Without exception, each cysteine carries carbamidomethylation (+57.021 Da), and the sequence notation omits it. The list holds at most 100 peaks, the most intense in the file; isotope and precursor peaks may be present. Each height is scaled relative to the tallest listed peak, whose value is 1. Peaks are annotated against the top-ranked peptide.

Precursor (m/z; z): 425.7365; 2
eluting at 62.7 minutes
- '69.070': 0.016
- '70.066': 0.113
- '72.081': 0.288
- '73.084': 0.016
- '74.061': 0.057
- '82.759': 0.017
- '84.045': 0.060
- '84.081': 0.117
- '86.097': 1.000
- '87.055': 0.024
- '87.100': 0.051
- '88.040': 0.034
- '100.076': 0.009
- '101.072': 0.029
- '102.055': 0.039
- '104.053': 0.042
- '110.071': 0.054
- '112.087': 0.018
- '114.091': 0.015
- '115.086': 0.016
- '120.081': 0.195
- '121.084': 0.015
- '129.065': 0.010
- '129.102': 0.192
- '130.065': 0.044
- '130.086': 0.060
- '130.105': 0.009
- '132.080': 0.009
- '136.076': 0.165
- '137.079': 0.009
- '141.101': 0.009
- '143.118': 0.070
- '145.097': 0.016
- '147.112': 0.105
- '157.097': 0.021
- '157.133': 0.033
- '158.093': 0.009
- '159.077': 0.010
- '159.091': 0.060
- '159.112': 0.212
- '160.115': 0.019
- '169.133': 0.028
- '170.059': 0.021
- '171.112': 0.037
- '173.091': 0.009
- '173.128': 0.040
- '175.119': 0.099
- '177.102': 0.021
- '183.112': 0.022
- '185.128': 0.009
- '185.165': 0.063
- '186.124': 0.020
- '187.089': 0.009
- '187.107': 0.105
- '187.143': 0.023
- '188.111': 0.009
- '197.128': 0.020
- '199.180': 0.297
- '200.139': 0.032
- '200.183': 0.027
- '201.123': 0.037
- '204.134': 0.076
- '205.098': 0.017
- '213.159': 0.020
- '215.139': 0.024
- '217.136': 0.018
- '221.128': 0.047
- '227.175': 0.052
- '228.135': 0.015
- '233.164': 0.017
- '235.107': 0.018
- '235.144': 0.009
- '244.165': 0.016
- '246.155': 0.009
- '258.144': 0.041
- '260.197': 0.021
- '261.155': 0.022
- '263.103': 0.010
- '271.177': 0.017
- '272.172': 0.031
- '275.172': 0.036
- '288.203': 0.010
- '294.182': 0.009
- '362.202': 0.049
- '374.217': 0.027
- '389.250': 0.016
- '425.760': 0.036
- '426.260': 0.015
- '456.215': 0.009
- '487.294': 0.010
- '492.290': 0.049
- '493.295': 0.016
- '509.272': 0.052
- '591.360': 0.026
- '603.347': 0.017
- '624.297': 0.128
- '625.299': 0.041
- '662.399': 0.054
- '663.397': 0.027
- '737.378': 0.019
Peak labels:
imm. L/I 86.097
a2 199.180
imm. F 120.081
y1-H2O 129.102
y6 624.297
imm. K-NH3 84.081
y1 147.112
y2-NH3 187.107
y2 204.134
y1-NH3 130.086
b2 227.175
y5 509.272
imm. L/I iso1 87.100
y4 362.202
y3-NH3 258.144
y6 iso1 625.299
y3 275.172
imm. D 88.040
internal AG-CO 101.072
a2 iso1 200.183
y2-H2O 186.124
y7 737.378
internal FS 235.107
imm. F iso1 121.084
internal DF 263.103
internal AG 129.065
internal SA 159.077
y2-NH3 iso1 188.111
y1-H2O iso1 130.105
y4-NH3 2+ 173.091
Top hit: LLDFSAGK
Assignment confidence: near certain
Runners-up: none close
PTMs: none
Calculated monoisotopic mass: 849.4596 Da
Mass error: -1.4 ppm
Explained intensity: 53%
Precursor neutral mass: 849.458 Da
Stretches of unproven order: none

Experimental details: Protein digestion was performed with trypsin.